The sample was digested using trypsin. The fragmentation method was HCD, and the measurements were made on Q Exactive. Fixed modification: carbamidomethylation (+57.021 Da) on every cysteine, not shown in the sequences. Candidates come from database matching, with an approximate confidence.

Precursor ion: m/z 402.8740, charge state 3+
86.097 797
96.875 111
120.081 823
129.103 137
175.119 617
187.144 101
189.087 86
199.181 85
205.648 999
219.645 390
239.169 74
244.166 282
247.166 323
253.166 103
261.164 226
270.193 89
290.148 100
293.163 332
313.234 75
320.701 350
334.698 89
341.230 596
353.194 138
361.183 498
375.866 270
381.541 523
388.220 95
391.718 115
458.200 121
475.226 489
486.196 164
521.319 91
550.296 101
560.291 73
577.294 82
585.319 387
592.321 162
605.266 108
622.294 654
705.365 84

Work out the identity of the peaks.
- 86.097: imm L/I
- 120.081: imm F
- 175.119: y1
- 219.645: b4^2+
- 253.166: b2-NH3
- 270.193: b2
- 290.148: y2
- 293.163: b5^2+
- 313.234: a3
- 341.230: b3
- 361.183: y3
- 381.541: parent-CH4SO^3+
- 458.200: y4-NH3
- 475.226: y4
- 521.319: b5-CH4SO
- 585.319: b5
- 605.266: y5-NH3
- 622.294: y5

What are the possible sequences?
LRAPM[+15.9949]FNADR
P(correct): 99%